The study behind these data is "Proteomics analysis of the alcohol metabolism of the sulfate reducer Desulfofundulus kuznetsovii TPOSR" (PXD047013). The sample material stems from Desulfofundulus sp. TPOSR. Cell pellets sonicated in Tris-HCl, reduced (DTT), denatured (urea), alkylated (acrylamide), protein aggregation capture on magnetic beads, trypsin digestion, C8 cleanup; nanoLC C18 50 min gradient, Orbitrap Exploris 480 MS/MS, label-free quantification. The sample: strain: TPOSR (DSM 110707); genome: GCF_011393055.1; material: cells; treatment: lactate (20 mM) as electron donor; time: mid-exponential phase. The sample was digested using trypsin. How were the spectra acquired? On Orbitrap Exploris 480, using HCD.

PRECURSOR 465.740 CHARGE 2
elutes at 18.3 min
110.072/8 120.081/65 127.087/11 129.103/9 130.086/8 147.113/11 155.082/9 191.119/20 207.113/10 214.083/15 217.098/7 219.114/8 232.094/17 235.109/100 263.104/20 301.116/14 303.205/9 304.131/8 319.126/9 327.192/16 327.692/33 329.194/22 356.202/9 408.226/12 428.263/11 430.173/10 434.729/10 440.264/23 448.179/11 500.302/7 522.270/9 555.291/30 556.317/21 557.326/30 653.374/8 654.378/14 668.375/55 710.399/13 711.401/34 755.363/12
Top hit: DFLDHGVK
Probability correct: 99%
PTMs: none | Formula: C42H63N11O13 | Monoisotopic mass: 929.4607 Da | Explained intensity: 47% | Neutral mass: 929.465 Da | Order not fixed by the main ion series: G6-V7
Ion assignments:
  147.11 y1
  303.21 y3
  440.26 y4
  555.29 y5
  668.38 y6
  408.23 y7(2+)
  263.10 b2
  129.10 y1-H2O
  130.09 y1-NH3
  235.11 a2
  110.07 Imm-H
  120.08 Imm-F